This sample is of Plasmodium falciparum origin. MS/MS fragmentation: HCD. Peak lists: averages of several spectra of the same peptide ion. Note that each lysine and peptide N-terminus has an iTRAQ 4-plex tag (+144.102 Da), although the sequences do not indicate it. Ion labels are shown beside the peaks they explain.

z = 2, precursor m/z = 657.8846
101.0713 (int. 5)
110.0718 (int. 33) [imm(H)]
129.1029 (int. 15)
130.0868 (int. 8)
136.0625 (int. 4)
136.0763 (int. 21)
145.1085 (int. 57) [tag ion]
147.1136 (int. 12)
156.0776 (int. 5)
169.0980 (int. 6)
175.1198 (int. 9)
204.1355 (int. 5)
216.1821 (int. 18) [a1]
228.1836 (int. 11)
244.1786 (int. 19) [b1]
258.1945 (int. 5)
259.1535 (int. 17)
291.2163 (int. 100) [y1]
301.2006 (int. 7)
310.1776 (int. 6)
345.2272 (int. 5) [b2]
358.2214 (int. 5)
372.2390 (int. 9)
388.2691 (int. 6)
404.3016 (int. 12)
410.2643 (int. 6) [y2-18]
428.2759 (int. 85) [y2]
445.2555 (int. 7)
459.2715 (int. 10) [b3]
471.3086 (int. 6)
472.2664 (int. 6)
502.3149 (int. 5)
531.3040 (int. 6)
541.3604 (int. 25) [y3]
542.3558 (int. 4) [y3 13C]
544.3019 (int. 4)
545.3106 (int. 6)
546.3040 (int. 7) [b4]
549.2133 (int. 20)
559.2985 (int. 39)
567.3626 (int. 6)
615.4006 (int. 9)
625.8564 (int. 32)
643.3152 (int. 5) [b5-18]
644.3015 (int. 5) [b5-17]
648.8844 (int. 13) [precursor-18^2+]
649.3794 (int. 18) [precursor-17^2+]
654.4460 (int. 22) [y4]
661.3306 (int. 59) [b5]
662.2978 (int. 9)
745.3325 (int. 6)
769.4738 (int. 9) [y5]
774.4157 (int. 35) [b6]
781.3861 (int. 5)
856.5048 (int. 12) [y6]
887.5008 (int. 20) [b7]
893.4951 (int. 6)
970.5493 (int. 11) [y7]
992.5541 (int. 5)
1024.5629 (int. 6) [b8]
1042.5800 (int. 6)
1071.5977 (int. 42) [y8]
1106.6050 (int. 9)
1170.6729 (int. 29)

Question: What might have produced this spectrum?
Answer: VTNSDIIHK (0.99)

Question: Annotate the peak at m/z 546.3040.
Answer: m/z 546.3040: b4, the first 4 residues (VTNS), charge 1+.

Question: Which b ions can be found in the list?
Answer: b1, b2, b3, b4, b5, b6, b7 and b8.

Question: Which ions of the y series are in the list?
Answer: y1, y2, y3, y4, y5, y6, y7 and y8.